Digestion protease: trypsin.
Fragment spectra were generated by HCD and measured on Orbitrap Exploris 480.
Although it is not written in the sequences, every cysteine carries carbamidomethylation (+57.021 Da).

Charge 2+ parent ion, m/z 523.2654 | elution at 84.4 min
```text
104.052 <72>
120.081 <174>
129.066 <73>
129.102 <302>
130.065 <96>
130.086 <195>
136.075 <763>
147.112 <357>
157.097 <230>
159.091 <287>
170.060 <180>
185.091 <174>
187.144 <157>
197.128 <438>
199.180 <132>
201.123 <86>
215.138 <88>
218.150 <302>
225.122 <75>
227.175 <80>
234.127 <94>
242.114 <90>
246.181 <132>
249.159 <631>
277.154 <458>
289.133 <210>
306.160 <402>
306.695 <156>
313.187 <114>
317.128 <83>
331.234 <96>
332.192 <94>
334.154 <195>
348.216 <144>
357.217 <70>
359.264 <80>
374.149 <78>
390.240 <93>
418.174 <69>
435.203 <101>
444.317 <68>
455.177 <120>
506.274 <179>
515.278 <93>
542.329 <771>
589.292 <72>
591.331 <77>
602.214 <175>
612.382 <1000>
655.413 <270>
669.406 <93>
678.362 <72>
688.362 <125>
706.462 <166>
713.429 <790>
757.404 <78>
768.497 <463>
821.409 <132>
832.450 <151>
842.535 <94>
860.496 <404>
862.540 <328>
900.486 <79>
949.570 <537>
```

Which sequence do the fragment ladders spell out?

The precursor sits at m/z 523.2654 with charge 2+, so the neutral mass is 1044.516 Da.

y series, C-terminal residue first, counted from water plus a proton (19.018):
y1 147.112: +128.094 = K
y2 218.150: +71.038 = A
y3 331.234: +113.084 = L/I
y4 444.317: +113.083 = L/I
y(n) 821.409: +377.092 = residues not identified by this step
Difference between MH+ and the last y ion: 224.11 = residues not identified by this step

From the N-terminus, the b series, with one proton (1.007) as its origin:
b(n) 225.122: +224.115 = residues not identified by this step
b(n) 455.177: +230.055 = maybe D + D
b(n) 602.214: +147.037 = M(+15.99)

What the steps support is (224.115 Da)(230.055 Da)M(+15.99)LLAK; they leave the rest open. Leu and Ile weigh the same, so both are written L.

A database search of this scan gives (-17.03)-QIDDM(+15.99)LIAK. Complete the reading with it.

(-17.03)-QI accounts for the 224.115 gap (calc. 224.116).
DD accounts for the 230.055 gap (calc. 230.054).
Peptide mass: 1044.516 Da (calculated).

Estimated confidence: secure
Peak identities: 147.112 -> y(1) +K, 218.150 -> y(2) +A, 331.234 -> y(3) +I, 444.317 -> y(4) +L, 821.409 -> y(7) +DDM(+15.99), 225.122 -> b(2) +(-17.03)-QI, 455.177 -> b(4) +DD, 602.214 -> b(5) +M(+15.99), 129.102 -> y(1)-H2O, 130.086 -> y(1)-NH3, 201.123 -> y(2)-NH3, 688.362 -> y(6)-H2O, 757.404 -> y(7)-CH4SO, 197.128 -> a(2), 104.052 -> Imm-M
Probably co-isolated: YLIIPLAGGK, 2+, precursor 522.83. Ions: 277.154 -> b(2), 332.192 -> y(4), 390.240 -> b(3), 542.329 -> y(6), 655.413 -> y(7), 768.497 -> y(8)